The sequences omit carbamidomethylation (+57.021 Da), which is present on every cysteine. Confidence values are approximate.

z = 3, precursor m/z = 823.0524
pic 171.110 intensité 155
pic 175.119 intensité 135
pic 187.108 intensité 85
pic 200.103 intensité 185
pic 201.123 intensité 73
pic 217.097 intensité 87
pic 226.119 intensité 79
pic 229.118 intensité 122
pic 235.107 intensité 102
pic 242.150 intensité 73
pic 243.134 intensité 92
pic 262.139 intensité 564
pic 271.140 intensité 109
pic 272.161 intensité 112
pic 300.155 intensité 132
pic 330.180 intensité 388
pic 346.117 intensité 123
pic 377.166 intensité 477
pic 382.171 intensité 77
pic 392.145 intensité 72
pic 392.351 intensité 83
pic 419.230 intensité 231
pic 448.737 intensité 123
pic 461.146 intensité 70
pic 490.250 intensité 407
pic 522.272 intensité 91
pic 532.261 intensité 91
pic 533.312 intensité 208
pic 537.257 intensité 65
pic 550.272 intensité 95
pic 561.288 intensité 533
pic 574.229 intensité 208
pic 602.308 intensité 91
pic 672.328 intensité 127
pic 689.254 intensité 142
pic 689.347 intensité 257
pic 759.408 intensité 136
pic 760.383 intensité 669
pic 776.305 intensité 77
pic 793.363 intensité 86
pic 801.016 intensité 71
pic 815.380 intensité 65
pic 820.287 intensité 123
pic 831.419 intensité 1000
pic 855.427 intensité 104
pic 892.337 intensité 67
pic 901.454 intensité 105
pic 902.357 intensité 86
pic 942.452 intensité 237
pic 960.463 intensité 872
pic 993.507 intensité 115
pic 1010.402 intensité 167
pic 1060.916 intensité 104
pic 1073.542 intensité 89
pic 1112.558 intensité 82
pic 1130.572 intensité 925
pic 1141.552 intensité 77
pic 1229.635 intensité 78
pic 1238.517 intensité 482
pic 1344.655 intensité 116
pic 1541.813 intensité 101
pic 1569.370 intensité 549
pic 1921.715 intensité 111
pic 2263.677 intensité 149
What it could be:
* FSLAMDCGQLDVGLEAAQALDDK, confident
Mods: only the fixed ones; Elemental formula: C104H167N27O38S2; Calculated mass: 2466.1407 Da; Bond coverage: 16 of 22; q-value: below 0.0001; Protein: Coatomer subunit alpha (A0A5K4F234); Position in protein: 685-707; Precursor neutral mass: 2466.135 Da
Annotated peaks:
AQ internal: 200.10
SL internal: 201.12
b2-H2O: 217.10
LD internal: 229.12
b2: 235.11
QL internal: 242.15
LE internal: 243.13
y2: 262.14
AAQ internal: 271.14
SLA internal: 272.16
GLE internal: 300.16
b3-H2O: 330.18
CGQ internal: 346.12
y3: 377.17
b4: 419.23
DCGQ internal: 461.15
y4: 490.25
a5: 522.27
b5-H2O: 532.26
b5: 550.27
y5: 561.29
y6: 689.35
y7: 760.38
y8: 831.42
y9-H2O: 942.45
y9: 960.46
b9: 1010.40
y10: 1073.54
y11-H2O: 1112.56
y11: 1130.57
y12: 1229.64
b11: 1238.52
y13: 1344.66

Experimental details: Species of origin: Schistosoma mansoni. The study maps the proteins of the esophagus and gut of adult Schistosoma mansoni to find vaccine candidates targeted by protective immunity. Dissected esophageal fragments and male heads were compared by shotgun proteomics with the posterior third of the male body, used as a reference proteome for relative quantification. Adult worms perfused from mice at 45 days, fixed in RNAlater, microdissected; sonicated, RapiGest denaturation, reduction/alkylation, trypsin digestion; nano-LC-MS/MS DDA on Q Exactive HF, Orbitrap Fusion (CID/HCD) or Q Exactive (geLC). Sample conditions: material: esophageal fragment; time: adult, 45 days after mouse infection. The digest was prepared with trypsin.